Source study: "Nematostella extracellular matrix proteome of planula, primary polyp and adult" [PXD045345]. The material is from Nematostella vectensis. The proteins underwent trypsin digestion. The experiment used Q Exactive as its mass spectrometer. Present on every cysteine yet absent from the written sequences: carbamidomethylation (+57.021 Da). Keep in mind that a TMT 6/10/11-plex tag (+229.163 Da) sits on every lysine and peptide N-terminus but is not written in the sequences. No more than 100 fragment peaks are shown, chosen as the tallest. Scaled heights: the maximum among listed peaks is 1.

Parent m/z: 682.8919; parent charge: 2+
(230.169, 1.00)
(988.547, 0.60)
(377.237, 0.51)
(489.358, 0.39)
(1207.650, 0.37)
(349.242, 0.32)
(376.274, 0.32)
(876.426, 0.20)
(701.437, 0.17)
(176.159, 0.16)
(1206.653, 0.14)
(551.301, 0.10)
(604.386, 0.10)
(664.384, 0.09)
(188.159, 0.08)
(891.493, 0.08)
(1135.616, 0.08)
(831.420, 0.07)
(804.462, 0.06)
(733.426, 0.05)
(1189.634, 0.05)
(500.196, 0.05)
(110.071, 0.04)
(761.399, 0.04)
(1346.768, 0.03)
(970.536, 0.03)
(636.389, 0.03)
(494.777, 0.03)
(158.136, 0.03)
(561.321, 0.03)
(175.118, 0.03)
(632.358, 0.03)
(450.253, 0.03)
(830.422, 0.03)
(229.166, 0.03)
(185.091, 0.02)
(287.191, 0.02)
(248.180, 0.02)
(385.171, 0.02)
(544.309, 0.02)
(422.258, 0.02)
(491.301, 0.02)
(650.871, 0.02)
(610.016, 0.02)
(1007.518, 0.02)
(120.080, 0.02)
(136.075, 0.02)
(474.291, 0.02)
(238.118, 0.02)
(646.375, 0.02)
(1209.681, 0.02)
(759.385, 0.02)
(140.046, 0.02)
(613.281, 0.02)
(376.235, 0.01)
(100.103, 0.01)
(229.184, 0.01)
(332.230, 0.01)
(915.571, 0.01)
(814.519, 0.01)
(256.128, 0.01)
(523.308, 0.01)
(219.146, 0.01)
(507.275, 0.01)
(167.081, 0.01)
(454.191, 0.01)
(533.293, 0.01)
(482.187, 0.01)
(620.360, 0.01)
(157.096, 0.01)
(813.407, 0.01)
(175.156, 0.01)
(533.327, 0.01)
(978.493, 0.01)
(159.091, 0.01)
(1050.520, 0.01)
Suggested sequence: FPSAEDLK, confident, 99%
Modified residues: only the fixed ones | Formula: C57[13C]8H103N11[15N]2O18 | Calculated mass: 1363.7753 Da | Backbone bonds with an ion: 7 of 7 | Protein match: VWFA domain-containing protein (NEMVEDRAFT_v1g207953, A7S7E3) | Organism: Nematostella vectensis
Peak assignments: immonium F 120.080; internal-PS-CO 157.096; internal-PS-H2O 167.081; internal-PS 185.091; whole tag 230.169; internal-PSA-H2O 238.118; internal-PSA 256.128; a1 349.242; y1 376.274; b1 377.237; internal-PSAE 385.171; b2 474.291; y2 489.358; y7++ 494.777; internal-PSAED 500.196; a3 533.327; b3 561.321; y3 604.386; internal-PSAEDL 613.281; b4 632.358; y4 733.426; b5 761.399; y5 804.462; b6 876.426; y6 891.493; y7-H2O 970.536; y7 988.547